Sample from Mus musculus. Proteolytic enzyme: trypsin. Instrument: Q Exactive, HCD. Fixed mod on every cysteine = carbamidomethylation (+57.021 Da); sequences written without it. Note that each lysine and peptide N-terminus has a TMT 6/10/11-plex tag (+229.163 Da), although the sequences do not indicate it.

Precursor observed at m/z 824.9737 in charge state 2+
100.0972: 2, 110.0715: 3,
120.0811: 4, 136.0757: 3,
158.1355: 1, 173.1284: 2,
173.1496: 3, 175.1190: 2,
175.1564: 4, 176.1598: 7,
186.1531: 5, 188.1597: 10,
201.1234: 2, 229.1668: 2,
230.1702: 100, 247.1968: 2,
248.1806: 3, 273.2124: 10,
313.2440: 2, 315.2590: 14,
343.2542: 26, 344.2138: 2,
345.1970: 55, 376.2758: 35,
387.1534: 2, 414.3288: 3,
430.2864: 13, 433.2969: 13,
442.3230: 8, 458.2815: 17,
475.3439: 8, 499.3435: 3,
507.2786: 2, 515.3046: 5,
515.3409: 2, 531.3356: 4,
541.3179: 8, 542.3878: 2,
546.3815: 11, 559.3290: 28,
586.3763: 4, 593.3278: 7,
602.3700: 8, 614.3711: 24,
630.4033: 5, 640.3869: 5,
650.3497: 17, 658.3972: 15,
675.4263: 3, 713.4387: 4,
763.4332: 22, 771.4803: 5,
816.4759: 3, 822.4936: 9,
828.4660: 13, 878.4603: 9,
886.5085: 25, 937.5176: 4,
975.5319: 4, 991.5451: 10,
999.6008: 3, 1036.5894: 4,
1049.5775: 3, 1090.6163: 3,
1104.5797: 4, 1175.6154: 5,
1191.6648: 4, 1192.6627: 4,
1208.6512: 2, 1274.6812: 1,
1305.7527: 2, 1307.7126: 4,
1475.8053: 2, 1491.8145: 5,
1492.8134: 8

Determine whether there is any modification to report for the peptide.
No reportable modification.

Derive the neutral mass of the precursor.
1647.933 Da, where the mass equals 2 times (m/z − 1.00728).

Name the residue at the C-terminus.
Lysine [K].

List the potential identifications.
{"DITVLDLGCGK": 0.99}

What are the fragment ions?
173.1284 internal-TV-CO | 201.1234 internal-TV | 230.1702 whole tag | 345.1970 b(1) | 376.2758 y(1) | 430.2864 a(2) | 433.2969 y(2) | 458.2815 b(2) | 531.3356 a(3) | 541.3179 b(3)-H2O | 559.3290 b(3) | 593.3278 y(3) | 630.4033 a(4) | 640.3869 b(4)-H2O | 650.3497 y(4) | 658.3972 b(4) | 763.4332 y(5) | 771.4803 b(5) | 878.4603 y(6) | 886.5085 b(6) | 991.5451 y(7) | 999.6008 b(7) | 1090.6163 y(8) | 1191.6648 y(9) | 1192.6627 y(9) 13C